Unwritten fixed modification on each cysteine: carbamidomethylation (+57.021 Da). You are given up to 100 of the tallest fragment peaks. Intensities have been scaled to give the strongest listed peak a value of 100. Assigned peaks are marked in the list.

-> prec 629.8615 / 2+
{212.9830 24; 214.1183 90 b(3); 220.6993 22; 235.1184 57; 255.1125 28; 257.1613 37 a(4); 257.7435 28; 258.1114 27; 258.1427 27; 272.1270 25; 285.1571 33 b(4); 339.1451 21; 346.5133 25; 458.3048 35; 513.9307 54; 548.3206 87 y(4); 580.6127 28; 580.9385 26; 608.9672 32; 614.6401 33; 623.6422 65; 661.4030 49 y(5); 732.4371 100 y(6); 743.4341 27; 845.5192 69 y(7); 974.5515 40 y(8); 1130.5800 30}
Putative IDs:
1) AAAAELALPLYR (99%)
Precursor error: +0.3 ppm
Share of listed intensity explained: 45%
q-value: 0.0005
Protein match: Enolase (eno, B1XLD0)
Measured neutral mass: 1257.708 Da
Residues the ladder does not order: P9-R12

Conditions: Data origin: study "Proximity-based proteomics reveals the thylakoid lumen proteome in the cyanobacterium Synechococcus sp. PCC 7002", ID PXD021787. The study's record names Synechococcus sp. and Picosynechococcus sp. PCC 7002. Sample conditions: strain: PCC 7002; material: cells; medium: A+ medium, 37 °C, continuous light; treatment: biotin-phenol 2.5 mM 30 min then H2O2 10 mM 1 min (APEX2 labelling); extract: streptavidin enrichment of biotinylated proteins, on-bead trypsin digest. Protease for the digest: trypsin. The instrument used was Q Exactive HF-X. Charge deconvolution was applied to those fragments whose charge was readable.